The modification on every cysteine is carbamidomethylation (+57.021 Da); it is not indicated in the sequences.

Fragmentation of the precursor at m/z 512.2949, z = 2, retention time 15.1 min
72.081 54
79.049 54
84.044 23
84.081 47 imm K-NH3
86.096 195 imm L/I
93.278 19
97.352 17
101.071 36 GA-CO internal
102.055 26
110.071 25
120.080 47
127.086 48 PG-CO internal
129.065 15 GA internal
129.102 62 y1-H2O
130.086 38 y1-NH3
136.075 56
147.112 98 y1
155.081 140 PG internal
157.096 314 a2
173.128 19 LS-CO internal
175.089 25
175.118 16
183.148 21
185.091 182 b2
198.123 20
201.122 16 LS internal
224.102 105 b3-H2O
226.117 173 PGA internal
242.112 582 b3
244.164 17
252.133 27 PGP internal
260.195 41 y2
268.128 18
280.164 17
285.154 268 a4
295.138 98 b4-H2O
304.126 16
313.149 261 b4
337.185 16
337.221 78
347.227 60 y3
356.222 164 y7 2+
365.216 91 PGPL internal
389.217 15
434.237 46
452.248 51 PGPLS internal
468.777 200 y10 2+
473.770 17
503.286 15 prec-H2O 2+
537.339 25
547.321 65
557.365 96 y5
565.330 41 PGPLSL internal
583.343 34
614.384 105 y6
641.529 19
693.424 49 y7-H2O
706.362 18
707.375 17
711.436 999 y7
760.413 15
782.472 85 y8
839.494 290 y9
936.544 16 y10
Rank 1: SPGAPGPLSLK
Probability: 99%
Modifications: none
Elemental formula: C46H78N12O14
Backbone bonds with an ion: 9 of 10
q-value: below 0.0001
Protein match: Zyxin (ZYX, A0A8C0Q2X9)
Position in protein: 489-499
Species: Canis lupus
Measured neutral mass: 1022.575 Da

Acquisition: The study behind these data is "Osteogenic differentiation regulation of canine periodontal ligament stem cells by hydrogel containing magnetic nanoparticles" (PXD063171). Sampled organism(s): Canis lupus lupus. The study tests whether an injectable silk fibroin hydrogel containing magnetic nanohydroxyapatite and/or osteogenic growth peptide promotes osteogenic differentiation of canine periodontal ligament stem cells. Proteomics of cells cultured with the different hydrogel formulations was used to identify the signalling pathways involved. Experimental condition: material: periodontal ligament stem cells. Digestion enzyme: trypsin. The peptides were measured on Q Exactive.